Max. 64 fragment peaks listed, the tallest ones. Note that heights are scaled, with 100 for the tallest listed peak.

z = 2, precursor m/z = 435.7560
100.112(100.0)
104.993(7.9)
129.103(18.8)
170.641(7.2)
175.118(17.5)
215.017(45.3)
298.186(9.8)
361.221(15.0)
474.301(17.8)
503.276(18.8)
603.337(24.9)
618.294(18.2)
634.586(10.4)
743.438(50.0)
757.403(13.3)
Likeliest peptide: LGPELSVR
P(correct): 99%
Modifications: none | Elemental formula: C38H67N11O12 | Error: +0.4 ppm | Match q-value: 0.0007
Annotated peaks: y1+ = 175.12 | y3+ = 361.22 | y4+ = 474.30 | y5+ = 603.34

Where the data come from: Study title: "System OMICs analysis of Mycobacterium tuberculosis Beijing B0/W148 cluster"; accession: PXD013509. The material is from Mycobacterium tuberculosis. Recorded for this sample: material: cells; medium: Middlebrook 7H9 with OADC; extract: whole-cell lysate, in-gel trypsin digest. Proteins were cut into peptides with trypsin. The spectra were recorded on Q Exactive.